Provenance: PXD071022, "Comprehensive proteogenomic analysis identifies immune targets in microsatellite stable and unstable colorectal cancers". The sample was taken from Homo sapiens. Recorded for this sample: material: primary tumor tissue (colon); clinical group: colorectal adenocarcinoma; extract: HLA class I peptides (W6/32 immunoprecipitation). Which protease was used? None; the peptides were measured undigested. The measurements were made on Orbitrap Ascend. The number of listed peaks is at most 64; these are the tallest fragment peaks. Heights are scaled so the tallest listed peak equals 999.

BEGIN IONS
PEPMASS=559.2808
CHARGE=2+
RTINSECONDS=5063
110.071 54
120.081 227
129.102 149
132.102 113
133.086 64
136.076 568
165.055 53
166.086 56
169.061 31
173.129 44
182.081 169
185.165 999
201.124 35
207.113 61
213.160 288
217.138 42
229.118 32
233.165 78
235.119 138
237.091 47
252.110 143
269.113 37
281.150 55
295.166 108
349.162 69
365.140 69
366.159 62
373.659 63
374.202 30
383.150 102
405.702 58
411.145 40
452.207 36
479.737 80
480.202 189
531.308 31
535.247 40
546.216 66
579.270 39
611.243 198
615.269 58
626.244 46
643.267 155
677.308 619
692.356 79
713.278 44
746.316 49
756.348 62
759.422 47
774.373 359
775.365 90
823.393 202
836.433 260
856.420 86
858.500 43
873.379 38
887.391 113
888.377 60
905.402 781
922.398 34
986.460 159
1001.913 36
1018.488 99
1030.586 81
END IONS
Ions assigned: 132.102 = y1, 295.166 = y2, 677.308 = y5, 905.402 = y7, 1018.488 = y8, 213.160 = b2, 692.356 = b6, 823.393 = b7, 986.460 = b8, 888.377 = y7-17, 185.165 = a2, 235.119 = internal PH, 252.110 = internal HN, 349.162 = internal PHN, 366.159 = internal MPH, 383.150 = internal HNM, 480.202 = internal MPHN, 546.216 = internal HNMY, 643.267 = internal PHNMY, 110.071 = H immonium, 136.076 = Y immonium
Candidate peptides:
#1 VIMPHNMYL [99%]
Mods: none
Chemical formula: C51H80N12O12S2
Calculated mass: 1116.5460 Da
Explained intensity: 60%
Bonds covered: 6 of 8
From protein: Natural resistance-associated macrophage protein 2 (SLC11A2, P49281)
Residues: 263-271
Organism: Homo sapiens
Stretches of unproven order: M3-P4, H5-N6